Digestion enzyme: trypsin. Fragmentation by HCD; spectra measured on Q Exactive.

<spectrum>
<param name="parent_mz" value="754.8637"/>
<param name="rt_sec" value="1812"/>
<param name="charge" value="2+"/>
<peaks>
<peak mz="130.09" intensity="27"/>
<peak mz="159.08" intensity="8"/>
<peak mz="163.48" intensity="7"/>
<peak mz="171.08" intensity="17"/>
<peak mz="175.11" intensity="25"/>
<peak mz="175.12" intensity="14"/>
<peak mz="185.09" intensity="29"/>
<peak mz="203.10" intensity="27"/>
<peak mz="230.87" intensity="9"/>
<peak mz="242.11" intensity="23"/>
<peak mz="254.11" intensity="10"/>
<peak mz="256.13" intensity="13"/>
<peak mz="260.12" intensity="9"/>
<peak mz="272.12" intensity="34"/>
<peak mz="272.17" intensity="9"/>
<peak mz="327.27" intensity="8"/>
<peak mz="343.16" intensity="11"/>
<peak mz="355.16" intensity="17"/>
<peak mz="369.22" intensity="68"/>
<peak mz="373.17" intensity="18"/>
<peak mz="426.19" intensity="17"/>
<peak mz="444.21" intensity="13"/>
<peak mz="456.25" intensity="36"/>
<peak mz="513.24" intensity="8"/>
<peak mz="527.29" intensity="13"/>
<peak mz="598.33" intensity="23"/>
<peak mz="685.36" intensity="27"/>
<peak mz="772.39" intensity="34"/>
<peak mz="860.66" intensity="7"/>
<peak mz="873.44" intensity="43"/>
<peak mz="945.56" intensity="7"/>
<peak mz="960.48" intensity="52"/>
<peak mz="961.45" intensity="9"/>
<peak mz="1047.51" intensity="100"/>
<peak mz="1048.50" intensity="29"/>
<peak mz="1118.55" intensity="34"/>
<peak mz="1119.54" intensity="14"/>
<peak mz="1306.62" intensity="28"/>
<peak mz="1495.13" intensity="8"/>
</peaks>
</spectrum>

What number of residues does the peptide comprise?
16 amino acid residues.

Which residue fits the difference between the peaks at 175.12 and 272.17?
The gap amounts to 97.05; the matching residue is proline (P) at residue mass 97.05.

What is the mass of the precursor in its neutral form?
That works out to 1507.713 Da: (m/z − 1.00728) × 2.

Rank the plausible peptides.
TTSTASSTSSAASPPR
Match confidence: near certain, 99%
Close rivals: none

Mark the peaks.
internal AS = 159.08 | a2 = 175.11 | y1 = 175.12 | b2-18 = 185.09 | b2 = 203.10 | internal STA-18 = 242.11 | internal ASP = 256.13 | internal STA = 260.12 | b3-18 = 272.12 | y2 = 272.17 | y3 = 369.22 | b4-18 = 373.17 | b5-18 = 444.21 | y4 = 456.25 | y5 = 527.29 | y6 = 598.33 | y7 = 685.36 | y8 = 772.39 | y9 = 873.44 | y10 = 960.48 | y11 = 1047.51 | y12 = 1118.55 | y14 = 1306.62

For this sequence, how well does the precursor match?
The m/z should be 754.8630 in theory, so the error is +0.9 ppm.

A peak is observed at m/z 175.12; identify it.
The m/z 175.12 peak is y1, meaning the last residue (R), charge 1+.

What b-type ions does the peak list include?
b2.